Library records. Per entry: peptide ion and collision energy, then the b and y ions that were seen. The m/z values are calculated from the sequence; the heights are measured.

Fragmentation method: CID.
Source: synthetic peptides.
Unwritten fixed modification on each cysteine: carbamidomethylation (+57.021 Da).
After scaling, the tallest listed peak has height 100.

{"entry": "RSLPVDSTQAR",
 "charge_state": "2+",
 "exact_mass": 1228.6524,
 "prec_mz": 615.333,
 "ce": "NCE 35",
 "mz_array": [1073.5586, 1055.5480, 986.5266, 984.5109, 873.4424, 856.4523, 755.4046, 677.3213, 668.3726, 562.2944, 553.3456, 475.2623, 357.2245, 339.1643],
 "intensity_array": [10, 9, 4, 7, 12, 3, 2, 4, 96, 100, 6, 1, 5, 1],
 "assignment": ["y10", "b10", "y9", "b9", "y8", "b8", "b7", "y6", "b6", "y5", "b5", "y4", "b3", "y6++"]}

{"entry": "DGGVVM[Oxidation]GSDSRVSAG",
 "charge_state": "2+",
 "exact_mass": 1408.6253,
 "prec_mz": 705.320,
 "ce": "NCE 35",
 "mz_array": [1263.5634, 1176.5314, 1081.4943, 1077.4629, 982.4258, 921.3618, 835.3904, 834.3298, 778.3690, 719.3029, 691.3369, 667.8039, 647.8065, 632.2708, 619.2957, 590.7850, 588.7693, 576.3100, 575.2494, 541.2507, 539.2351, 491.7166, 489.2780, 428.2140, 346.1721, 333.1768, 329.1456, 234.1084, 230.0771],
 "intensity_array": [1, 34, 45, 25, 70, 7, 60, 12, 8, 4, 13, 100, 18, 85, 14, 9, 28, 24, 38, 32, 17, 5, 6, 16, 1, 6, 20, 4, 7],
 "assignment": ["b13", "b12", "y11", "b11", "y10", "b10", "y9", "b9", "y8", "b8", "y7", "b14++", "y14++", "b7", "y13++", "y12++", "b12++", "y6", "b6", "y11++", "b11++", "y10++", "y5", "b5", "y7++", "y4", "b4", "y3", "b3"]}

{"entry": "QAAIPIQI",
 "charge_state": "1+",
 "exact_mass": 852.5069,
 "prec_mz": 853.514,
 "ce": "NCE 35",
 "mz_array": [722.4196, 654.4185, 594.3610, 583.3813, 481.2769, 470.2973, 384.2242, 271.1401, 260.1605],
 "intensity_array": [16, 4, 6, 6, 2, 100, 3, 1, 4],
 "assignment": ["b7", "y6", "b6", "y5", "b5", "y4", "b4", "b3", "y2"]}

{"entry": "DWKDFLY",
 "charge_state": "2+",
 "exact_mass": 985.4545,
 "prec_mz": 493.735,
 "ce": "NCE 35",
 "mz_array": [805.3879, 692.3038, 685.3555, 557.2606, 545.2354, 442.2336, 436.2211, 430.2085, 403.1976, 302.1135, 295.1652, 182.0812],
 "intensity_array": [100, 8, 40, 2, 2, 1, 3, 2, 14, 17, 6, 47],
 "assignment": ["b6", "b5", "y5", "y4", "b4", "y3", "y6++", "b3", "b6++", "b2", "y2", "y1"]}